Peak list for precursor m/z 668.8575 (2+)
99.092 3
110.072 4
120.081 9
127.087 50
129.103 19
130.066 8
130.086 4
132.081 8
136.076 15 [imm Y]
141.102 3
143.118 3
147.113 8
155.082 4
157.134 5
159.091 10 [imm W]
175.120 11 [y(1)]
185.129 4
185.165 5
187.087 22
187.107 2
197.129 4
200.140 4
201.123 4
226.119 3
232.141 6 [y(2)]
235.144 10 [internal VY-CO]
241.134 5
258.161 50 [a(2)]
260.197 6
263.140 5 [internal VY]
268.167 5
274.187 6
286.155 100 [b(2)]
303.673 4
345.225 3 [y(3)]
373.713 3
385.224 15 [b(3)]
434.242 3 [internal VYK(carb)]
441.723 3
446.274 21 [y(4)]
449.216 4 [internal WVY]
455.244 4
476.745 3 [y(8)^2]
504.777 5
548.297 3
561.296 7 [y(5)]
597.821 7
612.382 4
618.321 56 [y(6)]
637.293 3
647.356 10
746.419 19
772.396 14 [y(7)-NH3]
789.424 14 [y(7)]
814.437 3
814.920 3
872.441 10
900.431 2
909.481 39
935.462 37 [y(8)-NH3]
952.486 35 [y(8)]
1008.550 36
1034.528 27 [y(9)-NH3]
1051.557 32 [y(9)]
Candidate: VWVYK(carb)GDTLGR (very likely)
Modifications: carbamylation on K5
Calculated mass: 1335.6935 Da
Explained intensity: 57%
Measured neutral mass: 1335.700 Da

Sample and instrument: Sample origin: Burkholderia sp. H5.7(2011). Recorded for this sample: strain: SRS-46; genome: SAMN08567954; material: cells; treatment: untreated (no uranium); dose: 0 µM uranium; time: 1 day; medium: 4 M medium with 0.04% yeast extract. The sample was digested using trypsin. Analysis was carried out on Q Exactive.